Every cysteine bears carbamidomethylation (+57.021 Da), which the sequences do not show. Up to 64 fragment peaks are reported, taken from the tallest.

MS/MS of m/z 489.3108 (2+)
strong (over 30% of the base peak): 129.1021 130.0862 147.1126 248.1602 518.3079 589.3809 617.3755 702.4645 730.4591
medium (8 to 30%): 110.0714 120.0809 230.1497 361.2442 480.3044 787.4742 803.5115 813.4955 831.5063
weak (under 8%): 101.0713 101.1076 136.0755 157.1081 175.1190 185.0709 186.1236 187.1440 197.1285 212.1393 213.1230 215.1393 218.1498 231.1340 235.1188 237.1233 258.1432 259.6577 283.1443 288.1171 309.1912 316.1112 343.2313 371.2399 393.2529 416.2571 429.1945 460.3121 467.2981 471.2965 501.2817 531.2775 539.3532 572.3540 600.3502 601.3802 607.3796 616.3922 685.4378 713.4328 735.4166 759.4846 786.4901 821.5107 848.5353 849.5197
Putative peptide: RTIFVLTK
Reliability: 99%
Modifications: none
Molecular formula: C46H80N12O11
Calculated monoisotopic mass: 976.6070 Da
Matched intensity: 85%
Cleavages seen: 6 of 7
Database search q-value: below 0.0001
Species: Homo sapiens
Fragment matches: 101.11 (K immonium), 120.08 (F immonium), 129.10 (y1-H2O), 130.09 (y1-NH3), 147.11 (y1), 187.14 (int(TI-CO)), 197.13 (int(TI-H2O)), 215.14 (int(TI)), 230.15 (y2-H2O), 231.13 (y2-NH3), 248.16 (y2), 259.66 (b4^2), 309.19 (b5^2), 343.23 (y3-H2O), 361.24 (y3), 371.24 (b3), 416.26 (b7^2), 460.31 (y4), 480.30 (prec-H2O^2), 501.28 (b4-NH3), 518.31 (b4), 589.38 (a5), 600.35 (b5-NH3), 607.38 (y5), 617.38 (b5), 702.46 (a6), 713.43 (b6-NH3), 730.46 (b6), 803.51 (a7), 813.50 (b7-H2O), 821.51 (y7), 831.51 (b7)

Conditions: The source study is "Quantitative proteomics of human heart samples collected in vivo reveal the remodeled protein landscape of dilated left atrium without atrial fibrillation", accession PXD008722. This one is from Homo sapiens. Deep label-free proteomics of cardiac biopsies taken during mitral valve surgery from patients with mitral valve regurgitation and dilated left atrium but no atrial fibrillation, comparing right atrium, left atrium and left ventricle. These runs cover only right atrial biopsies from three individuals, each pre-fractionated into 12 high-pH fractions. The sample: material: right atrium biopsy; clinical group: mitral valve regurgitation; fraction: 6. Peptides were generated by digestion with trypsin. Spectra from Q Exactive, fragmentation method HCD.